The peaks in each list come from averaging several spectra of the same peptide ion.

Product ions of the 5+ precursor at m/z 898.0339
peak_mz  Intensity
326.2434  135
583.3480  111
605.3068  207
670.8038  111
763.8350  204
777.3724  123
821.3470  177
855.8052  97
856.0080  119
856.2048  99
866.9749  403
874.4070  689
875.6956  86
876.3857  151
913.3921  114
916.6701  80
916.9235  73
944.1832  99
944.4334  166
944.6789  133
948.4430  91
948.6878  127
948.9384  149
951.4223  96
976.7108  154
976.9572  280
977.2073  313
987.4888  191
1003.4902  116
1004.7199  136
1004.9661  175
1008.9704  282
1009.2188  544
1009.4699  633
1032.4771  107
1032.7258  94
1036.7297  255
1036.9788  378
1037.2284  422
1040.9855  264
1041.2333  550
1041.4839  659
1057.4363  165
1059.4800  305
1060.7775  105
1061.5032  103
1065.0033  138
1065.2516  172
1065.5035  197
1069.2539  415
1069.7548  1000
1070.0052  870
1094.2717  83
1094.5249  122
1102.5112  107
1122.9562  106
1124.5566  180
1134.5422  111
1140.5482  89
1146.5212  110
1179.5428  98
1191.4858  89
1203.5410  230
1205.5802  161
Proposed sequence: LVIQELQQTEKPDIIIAATHMGHYDN(+0.98)GEHGSNAPGDVEMAR
Probability: 90%
Modified residues: deamidation on N26
Molecular formula: C191H301N55O66S2
Intensity explained: 26%
Protein match: Protein UshA (ushA, P07024)
Residues: 198-238
Interpreted peaks: 874.4070 [y8], 1041.4839 [y10-H2O], 1059.4800 [y10], 1203.5410 [y12], 605.3068 [y5], 763.8350 [y15(2+)], 987.4888 [b26(3+)], 821.3470 [y16(2+)], 1057.4363 [y20(2+)], 326.2434 [b3], 913.3921 [y26(3+)], 583.3480 [b5], 670.8038 [y13(2+)], 1146.5212 [y11], 1122.9562 [y21(2+)], 1191.4858 [y22(2+)], 875.6956 [y25(3+)]

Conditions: Source organism: Escherichia coli. For these spectra the fragmentation method was HCD.